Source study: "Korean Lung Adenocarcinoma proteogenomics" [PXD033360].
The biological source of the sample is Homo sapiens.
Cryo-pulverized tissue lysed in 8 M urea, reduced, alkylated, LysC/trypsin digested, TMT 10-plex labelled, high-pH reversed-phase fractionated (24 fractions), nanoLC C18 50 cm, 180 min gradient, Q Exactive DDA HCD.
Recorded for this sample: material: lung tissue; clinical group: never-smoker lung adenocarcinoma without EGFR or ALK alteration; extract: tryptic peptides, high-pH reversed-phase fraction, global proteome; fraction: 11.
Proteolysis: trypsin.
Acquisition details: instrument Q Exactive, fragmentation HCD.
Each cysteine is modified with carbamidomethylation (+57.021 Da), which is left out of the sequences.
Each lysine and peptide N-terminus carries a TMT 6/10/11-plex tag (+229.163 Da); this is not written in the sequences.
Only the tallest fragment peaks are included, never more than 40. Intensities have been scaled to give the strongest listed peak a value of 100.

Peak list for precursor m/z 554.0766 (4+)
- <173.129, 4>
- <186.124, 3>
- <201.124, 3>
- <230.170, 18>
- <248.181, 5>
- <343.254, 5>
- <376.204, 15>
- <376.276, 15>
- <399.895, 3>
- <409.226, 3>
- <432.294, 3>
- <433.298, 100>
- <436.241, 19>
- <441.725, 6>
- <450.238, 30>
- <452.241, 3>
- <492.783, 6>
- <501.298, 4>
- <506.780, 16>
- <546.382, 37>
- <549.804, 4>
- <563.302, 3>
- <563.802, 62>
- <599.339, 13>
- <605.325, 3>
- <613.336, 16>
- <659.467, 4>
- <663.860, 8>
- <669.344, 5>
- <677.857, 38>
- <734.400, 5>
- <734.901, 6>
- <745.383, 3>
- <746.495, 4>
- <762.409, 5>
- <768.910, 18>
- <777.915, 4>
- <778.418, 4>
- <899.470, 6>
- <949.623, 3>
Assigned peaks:
* 376.276 = y1
* 433.298 = y2
* 546.382 = y3
* 659.467 = y4
* 746.495 = y5
* 501.298 = b2
* 762.409 = b4
* 899.470 = b5
* 450.238 = b5^2+
* 506.780 = b6^2+
* 563.802 = b7^2+
* 376.204 = b7^3+
* 613.336 = b8^2+
* 409.226 = b8^3+
* 677.857 = b9^2+
* 452.241 = b9^3+
* 734.400 = b10^2+
* 777.915 = b11^2+
* 745.383 = b4-NH3
* 441.725 = b5-NH3^2+
* 669.344 = b9-NH3^2+
* 768.910 = b11-H2O^2+
* 173.129 = int(LS-CO)
* 201.124 = int(LS)
* 230.170 = tag ion
* 734.901 = b10^2+ 13C
* 778.418 = b11^2+ 13C
Possible peptides: {"RDFNHINVELSLLGK": 0.99}
Calculated monoisotopic mass: 2212.2734 Da
Cleavages seen: 12 of 14
From protein: Large ribosomal subunit protein uL6 (RPL9, P32969)
Location: 36-50
Taxon: Homo sapiens
Residues the ladder does not order: R1-D2, F3-N4